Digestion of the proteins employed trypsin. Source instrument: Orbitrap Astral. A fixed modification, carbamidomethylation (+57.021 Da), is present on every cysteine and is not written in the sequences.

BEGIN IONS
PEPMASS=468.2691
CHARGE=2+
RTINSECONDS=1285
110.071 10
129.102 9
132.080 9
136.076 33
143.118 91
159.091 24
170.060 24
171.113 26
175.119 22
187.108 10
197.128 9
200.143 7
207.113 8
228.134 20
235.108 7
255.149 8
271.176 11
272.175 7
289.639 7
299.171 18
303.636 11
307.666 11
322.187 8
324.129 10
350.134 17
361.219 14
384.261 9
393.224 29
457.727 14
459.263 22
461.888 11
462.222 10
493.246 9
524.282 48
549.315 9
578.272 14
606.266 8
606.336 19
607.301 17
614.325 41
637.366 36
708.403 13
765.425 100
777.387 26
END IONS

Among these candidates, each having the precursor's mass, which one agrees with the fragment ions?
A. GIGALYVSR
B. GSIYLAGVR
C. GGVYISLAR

Selected: A, GIGALYVSR.

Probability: 99%
Peak labels:
y7	765.43
a2	143.12
y4	524.28
y5	637.37
imm. Y	136.08
b2	171.11
y1	175.12
prec-H2O++	459.26
b3	228.13
b4	299.17
y3	361.22
y6	708.40
a4	271.18
internal VS	187.11